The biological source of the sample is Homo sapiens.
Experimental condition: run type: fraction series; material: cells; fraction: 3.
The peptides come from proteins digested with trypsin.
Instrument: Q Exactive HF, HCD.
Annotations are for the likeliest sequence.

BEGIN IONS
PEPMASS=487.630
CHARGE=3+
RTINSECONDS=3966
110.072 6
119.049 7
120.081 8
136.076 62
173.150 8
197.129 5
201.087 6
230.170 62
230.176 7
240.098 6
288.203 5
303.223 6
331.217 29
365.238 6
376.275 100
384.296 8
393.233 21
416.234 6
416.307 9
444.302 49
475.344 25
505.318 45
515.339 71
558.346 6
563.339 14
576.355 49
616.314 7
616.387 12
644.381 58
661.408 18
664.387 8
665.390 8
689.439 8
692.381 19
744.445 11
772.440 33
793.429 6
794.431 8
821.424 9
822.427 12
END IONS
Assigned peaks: internal-AE 201.087; tag ion 230.170; a1 303.223; b1 331.217; y1 376.275; a2 416.307; b2 444.302; y2 505.318; b3 515.339; y3-H2O 558.346; y3 576.355; a4 616.387; b4 644.381; y4 689.439; a5 744.445; b5 772.440
Best hit: (tmt)-TIAEQLAEK(tmt) (very high)
Modifications: a TMT 6/10/11-plex tag on the N-terminus and a TMT 6/10/11-plex tag on K9 | Formula: C59[13C]8H115N13[15N]2O20 | Bond coverage: 8 of 8 | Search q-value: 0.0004 | From protein: Probable ATP-dependent RNA helicase DDX46 (DDX46, Q7L014) | Position in protein: 895-903 | Observed mass: 1459.868 Da